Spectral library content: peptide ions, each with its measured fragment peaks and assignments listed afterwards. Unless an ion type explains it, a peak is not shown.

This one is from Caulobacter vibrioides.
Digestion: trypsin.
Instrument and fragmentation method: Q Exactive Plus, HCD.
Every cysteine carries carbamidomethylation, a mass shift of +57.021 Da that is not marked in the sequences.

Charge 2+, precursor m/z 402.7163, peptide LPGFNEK
70.066=636 (immonium P)
84.045=36 (immonium E-H2O)
84.082=65 (immonium K-NH3)
86.097=833 (immonium L/I)
87.056=23 (immonium N)
102.055=58 (immonium E)
120.081=999 (immonium F)
127.087=24 (int PG-CO)
129.102=125 (y1-H2O)
130.087=17 (y1-NH3)
147.113=78 (y1)
155.082=63 (int PG)
183.149=38 (a2)
346.174=661 (y6++)
390.198=24 (y3)
416.194=23 (int PGFN)
537.267=23 (y4)
594.287=220 (y5)
691.345=130 (y6)
Estimated confidence: confident